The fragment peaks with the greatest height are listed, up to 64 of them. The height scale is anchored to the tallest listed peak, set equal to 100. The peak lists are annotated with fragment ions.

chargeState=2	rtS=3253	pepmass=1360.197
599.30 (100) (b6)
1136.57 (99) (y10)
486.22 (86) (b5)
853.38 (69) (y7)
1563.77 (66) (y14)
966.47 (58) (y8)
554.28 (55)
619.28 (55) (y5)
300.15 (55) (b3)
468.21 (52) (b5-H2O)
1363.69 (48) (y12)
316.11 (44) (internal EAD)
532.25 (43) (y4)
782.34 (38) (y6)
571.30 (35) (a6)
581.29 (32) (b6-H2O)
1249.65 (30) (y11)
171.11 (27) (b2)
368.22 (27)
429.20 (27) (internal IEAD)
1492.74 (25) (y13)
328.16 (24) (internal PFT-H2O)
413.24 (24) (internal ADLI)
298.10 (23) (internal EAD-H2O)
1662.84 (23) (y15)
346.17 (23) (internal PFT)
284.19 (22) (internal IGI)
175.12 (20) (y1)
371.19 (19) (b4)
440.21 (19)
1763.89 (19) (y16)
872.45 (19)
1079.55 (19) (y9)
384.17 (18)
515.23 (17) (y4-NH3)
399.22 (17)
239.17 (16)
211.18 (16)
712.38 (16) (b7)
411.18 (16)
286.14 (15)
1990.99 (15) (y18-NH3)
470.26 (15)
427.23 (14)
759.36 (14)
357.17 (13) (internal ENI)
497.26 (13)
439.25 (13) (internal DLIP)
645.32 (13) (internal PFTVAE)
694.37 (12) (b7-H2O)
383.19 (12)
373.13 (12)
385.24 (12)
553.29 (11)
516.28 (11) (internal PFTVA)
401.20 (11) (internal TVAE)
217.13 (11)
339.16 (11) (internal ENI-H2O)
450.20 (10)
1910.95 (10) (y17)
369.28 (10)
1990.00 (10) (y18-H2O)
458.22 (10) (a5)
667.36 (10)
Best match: GIEADLIPFTVAENIGIIAYSPMER
Confidence: 0.99
Modifications: none | Elemental formula: C123H195N29O38S | Calculated mass: 2718.3939 Da | Share of listed intensity explained: 79% | Bond coverage: 21 of 24 | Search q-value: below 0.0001 | Organism: Flavobacterium johnsoniae | Precursor neutral mass: 2718.379 Da | Residues the ladder does not order: G1-I2, P22-E24

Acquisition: Source species: Flavobacterium johnsoniae UW101. Sample conditions: strain: UW101; material: soluble fraction; extract: SDS-PAGE gel bands, trypsin digest. The peptides come from proteins digested with trypsin. Source instrument: Orbitrap Fusion Lumos.